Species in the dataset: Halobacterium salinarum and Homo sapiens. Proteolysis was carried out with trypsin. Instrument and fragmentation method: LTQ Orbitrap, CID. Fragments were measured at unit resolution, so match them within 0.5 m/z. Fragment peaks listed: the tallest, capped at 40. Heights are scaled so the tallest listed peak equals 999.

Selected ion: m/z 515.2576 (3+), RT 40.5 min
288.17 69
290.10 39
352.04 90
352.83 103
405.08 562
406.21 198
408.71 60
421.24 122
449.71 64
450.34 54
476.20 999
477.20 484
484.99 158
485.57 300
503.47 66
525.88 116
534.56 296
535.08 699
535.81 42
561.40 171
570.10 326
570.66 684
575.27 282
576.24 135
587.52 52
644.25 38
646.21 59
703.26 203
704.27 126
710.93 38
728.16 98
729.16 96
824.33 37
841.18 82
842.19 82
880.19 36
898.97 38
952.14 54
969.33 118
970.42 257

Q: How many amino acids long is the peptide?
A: Number of residues: 14.

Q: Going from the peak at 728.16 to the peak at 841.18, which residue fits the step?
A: The observed gap, 113.02, agrees with the residue mass of leucine or isoleucine (L/I), 113.08.

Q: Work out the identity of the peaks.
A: y2 = 290.10 | y3 = 405.08 | y4 = 476.20 | y5 = 575.27 | y5^2+ = 288.17 | y6 = 646.21 | y7 = 703.26 | y7^2+ = 352.04 | y8^2+ = 408.71 | y11^2+ = 587.52 | b6 = 728.16 | b7 = 841.18 | b7^2+ = 421.24 | b8^2+ = 449.71 | b9 = 969.33 | b9^2+ = 485.57 | b10^2+ = 535.08 | b11^2+ = 570.66 | b7-NH3 = 824.33 | b10-H2O^2+ = 525.88 | b11-H2O^2+ = 561.40 | y3 M+1 = 406.21 | y5 M+1 = 576.24

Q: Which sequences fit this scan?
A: EQIEDIIGAVADDR
Confidence in the match: 99%
Lower-ranked matches: none

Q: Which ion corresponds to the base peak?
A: The signal at m/z 476.20 is annotated y4: the last 4 residues (ADDR), charge 1+.

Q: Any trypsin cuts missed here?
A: No.